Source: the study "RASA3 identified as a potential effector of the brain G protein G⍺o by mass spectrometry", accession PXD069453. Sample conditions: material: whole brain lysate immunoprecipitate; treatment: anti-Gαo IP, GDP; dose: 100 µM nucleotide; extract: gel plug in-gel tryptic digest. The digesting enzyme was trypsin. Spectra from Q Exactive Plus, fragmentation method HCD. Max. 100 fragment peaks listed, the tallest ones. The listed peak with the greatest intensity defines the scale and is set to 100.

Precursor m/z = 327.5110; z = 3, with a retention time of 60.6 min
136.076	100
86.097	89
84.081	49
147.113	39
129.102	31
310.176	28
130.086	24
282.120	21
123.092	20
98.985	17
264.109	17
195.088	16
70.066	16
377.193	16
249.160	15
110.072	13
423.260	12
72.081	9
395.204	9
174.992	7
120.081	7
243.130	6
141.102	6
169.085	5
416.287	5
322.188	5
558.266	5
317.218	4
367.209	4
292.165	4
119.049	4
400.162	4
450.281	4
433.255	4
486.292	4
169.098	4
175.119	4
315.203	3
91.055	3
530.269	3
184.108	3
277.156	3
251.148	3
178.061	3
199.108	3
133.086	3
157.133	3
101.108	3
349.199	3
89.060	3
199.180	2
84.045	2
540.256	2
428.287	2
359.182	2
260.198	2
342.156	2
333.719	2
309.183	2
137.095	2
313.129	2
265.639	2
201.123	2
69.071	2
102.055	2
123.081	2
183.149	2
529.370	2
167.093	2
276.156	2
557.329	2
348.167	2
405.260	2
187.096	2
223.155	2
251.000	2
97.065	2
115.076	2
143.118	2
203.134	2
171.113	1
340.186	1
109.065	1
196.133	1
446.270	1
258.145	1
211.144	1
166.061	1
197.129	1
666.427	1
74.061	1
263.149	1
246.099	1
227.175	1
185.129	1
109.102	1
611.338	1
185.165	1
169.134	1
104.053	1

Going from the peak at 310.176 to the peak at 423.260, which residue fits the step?
The residue mass of leucine or isoleucine (L/I) is 113.084, which matches the gap of 113.084.

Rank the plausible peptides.
GHSLYLYK (99%)

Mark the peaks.
* 74.061 = y1++
* 84.081 = immonium K-NH3
* 86.097 = immonium L/I
* 101.108 = immonium K
* 110.072 = immonium H
* 129.102 = y1-H2O
* 130.086 = y1-NH3
* 136.076 = immonium Y
* 147.113 = y1
* 167.093 = a2
* 195.088 = b2
* 201.123 = int(SL)
* 249.160 = int(LY-CO)
* 264.109 = b3-H2O
* 277.156 = int(LY)
* 282.120 = b3
* 292.165 = y2-H2O
* 310.176 = y2
* 367.209 = a4
* 377.193 = b4-H2O
* 395.204 = b4
* 423.260 = y3
* 530.269 = a5
* 540.256 = b5-H2O
* 558.266 = b5

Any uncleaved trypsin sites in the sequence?
No missed sites.